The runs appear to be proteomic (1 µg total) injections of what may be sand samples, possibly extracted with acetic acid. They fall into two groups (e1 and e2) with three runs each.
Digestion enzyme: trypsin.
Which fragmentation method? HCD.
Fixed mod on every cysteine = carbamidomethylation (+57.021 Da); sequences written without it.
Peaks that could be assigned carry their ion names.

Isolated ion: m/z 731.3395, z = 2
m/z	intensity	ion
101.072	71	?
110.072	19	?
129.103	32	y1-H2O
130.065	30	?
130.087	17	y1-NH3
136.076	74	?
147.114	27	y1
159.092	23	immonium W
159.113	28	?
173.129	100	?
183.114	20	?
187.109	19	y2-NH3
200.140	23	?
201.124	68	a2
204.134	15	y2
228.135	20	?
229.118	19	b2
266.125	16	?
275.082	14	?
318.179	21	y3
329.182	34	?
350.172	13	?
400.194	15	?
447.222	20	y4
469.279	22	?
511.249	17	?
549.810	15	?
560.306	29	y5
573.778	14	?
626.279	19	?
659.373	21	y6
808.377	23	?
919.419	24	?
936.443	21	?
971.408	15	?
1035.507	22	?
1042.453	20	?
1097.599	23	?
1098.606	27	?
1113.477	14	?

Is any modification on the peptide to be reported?
Negative.

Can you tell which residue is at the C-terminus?
Lysine, i.e. K.

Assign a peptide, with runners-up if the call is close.
VENCNWVIENGK [very likely]

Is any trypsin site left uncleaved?
It has none.